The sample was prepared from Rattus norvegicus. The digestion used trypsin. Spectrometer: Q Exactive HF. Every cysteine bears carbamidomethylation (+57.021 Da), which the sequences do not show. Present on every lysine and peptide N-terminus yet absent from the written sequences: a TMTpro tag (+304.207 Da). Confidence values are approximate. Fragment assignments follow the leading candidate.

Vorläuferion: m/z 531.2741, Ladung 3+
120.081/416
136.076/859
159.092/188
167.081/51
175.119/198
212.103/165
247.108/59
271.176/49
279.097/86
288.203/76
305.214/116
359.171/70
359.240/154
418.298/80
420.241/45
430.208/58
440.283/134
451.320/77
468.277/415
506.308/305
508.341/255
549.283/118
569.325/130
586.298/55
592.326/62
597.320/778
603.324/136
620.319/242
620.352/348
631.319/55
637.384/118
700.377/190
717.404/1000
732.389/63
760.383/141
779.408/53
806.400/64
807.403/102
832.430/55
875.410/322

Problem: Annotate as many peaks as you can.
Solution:
120.081 F immonium
136.076 Y immonium
175.119 y1
212.103 internal-PN
271.176 y2-NH3
279.097 internal-YD
288.203 y2
305.214 tag ion
359.171 internal-PNF
359.240 y3
430.208 internal-PNFA
440.283 a1
468.277 b1
506.308 y4
569.325 a2
597.320 b2
603.324 y5-NH3
620.352 y5
700.377 y6-NH3
717.404 y6
732.389 a3
760.383 b3
832.430 y7
875.410 b4

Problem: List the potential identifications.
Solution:
* YEYDPNFAIR	0.99

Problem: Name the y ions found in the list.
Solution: y1, y2, y3, y4, y5, y6 and y7.

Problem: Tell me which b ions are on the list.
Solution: b1, b2, b3 and b4.

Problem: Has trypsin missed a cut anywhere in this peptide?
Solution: No site was missed.